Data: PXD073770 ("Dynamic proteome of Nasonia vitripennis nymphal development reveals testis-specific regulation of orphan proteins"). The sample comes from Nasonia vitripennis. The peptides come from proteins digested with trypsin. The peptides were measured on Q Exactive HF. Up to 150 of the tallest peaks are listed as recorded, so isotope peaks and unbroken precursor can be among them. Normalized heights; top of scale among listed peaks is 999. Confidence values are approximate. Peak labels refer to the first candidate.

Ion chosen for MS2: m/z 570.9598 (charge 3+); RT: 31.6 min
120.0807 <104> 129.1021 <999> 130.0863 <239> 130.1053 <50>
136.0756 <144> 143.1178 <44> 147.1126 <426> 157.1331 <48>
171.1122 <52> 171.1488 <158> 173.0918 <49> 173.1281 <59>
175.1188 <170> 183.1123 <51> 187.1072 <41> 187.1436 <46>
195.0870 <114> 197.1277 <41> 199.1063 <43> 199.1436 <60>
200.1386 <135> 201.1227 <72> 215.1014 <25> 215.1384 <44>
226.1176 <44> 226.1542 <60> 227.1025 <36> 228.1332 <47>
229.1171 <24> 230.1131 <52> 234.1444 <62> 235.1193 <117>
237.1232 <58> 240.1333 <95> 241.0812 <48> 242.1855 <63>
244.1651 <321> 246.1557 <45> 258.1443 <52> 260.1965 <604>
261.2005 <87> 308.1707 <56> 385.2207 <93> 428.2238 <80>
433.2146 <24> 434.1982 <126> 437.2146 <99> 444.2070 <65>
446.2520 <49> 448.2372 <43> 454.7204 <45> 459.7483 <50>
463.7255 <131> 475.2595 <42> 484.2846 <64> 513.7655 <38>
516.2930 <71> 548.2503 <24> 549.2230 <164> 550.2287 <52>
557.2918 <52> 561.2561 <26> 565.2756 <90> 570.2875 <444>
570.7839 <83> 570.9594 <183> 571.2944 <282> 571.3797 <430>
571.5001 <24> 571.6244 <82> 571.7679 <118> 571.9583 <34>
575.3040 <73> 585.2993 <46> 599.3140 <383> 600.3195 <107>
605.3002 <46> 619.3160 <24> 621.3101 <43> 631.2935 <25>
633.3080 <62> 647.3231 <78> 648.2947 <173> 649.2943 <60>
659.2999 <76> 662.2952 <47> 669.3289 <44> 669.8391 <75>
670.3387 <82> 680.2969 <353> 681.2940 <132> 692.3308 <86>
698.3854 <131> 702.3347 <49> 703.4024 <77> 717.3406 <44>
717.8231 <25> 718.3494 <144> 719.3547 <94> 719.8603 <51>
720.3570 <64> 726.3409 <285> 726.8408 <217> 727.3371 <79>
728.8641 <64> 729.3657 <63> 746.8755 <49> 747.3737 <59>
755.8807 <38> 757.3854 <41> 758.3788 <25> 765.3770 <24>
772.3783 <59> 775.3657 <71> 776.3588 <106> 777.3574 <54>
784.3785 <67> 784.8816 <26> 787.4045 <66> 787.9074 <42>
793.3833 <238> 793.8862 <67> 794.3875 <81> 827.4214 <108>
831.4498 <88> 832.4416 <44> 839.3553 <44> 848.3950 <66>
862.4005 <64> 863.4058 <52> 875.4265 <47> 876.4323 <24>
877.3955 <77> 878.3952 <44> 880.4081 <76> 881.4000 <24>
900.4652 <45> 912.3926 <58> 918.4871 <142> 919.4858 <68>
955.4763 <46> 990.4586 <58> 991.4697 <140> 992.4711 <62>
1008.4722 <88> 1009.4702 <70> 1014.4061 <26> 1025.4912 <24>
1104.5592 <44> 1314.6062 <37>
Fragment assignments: 147.11 is y1+, 260.20 is y2+, 575.30 is y5+, 703.40 is y6+, 831.45 is y7+, 918.49 is y8+, 459.75 is y8++, 516.29 is y9++, 787.40 is y14++, 195.09 is b2+, 308.17 is b3+, 437.21 is b4+, 565.28 is b5+, 680.30 is b6+, 793.38 is b7+, 880.41 is b8+, 1008.47 is b9+, 633.31 is b11++, 726.34 is b13++, 129.10 is y1-H2O+, 130.09 is y1-NH3+, 242.19 is y2-H2O+, 557.29 is y5-H2O+, 548.25 is b5-NH3+, 662.30 is b6-H2O+, 775.37 is b7-H2O+, 776.36 is b7-NH3+, 862.40 is b8-H2O+, 990.46 is b9-H2O+, 717.34 is b13-H2O++, 717.82 is b13-NH3++, 570.96 is precursor+++, 444.21 is int QDIS, 130.11 is y1-H2O+ isotope, 261.20 is y2+ isotope, 571.29 is precursor+++ isotope, 571.62 is precursor+++ 2nd isotope, 571.96 is precursor+++ 3rd isotope, 681.29 is b6+ isotope, 726.84 is b13++ isotope, 727.34 is b13++ 2nd isotope, 777.36 is b7-NH3+ isotope, 787.91 is y14++ isotope, 794.39 is b7+ isotope, 863.41 is b8-H2O+ isotope, 919.49 is y8+ isotope, 1009.47 is b9+ isotope
Top hit: HGLEQDISQKEADIK - 0.99
Modified residues: none; Mass error: -0.5 ppm; Matched intensity: 45%; From protein: Epidermal growth factor receptor substrate 15-like 1 (A0A7M7Q5C0); Location: 315-329; Taxon: Nasonia vitripennis; Measured neutral mass: 1709.858 Da
Another precursor seems to contribute: KTC[Carbamidomethyl]SAVALTQVDSGDR/3 at m/z 569.95, with 175.12 is y1+, 434.20 is y4+, 549.22 is y5+, 648.29 is y6+, 718.35 is b7+, 877.40 is y8+